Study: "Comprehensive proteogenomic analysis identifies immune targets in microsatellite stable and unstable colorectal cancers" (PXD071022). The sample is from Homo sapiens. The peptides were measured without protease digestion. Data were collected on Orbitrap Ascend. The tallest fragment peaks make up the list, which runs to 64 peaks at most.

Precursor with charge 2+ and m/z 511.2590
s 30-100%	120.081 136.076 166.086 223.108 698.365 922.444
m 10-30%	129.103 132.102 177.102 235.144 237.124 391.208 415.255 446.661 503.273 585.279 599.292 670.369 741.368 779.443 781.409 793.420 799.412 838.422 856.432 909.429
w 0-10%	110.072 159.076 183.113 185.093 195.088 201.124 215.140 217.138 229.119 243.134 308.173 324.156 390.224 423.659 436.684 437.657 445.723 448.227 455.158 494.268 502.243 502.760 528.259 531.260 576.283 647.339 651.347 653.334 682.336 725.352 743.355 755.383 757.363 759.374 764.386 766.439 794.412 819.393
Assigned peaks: [(110.072, "imm H"), (120.081, "imm F"), (136.076, "imm Y"), (159.076, "internal TG"), (166.086, "y(1)"), (195.088, "internal HG"), (215.140, "internal LT"), (223.108, "y(2)"), (235.144, "a(2)"), (308.173, "internal HGL"), (324.156, "y(3)"), (391.208, "b(7)-H2O^2"), (528.259, "b(4)"), (585.279, "b(5)"), (670.369, "a(6)"), (698.365, "b(6)"), (741.368, "y(7)-H2O"), (759.374, "y(7)"), (799.412, "b(7)"), (838.422, "b(8)-H2O"), (856.432, "b(8)"), (922.444, "y(8)")]
Proposed peptides: {"VYQHGLTGF": 0.99}
Modifications: none
Calculated mass: 1020.5029 Da
Precursor error: +0.6 ppm
Matched intensity: 59%
Bonds covered: 7 of 8
Neutral mass: 1020.503 Da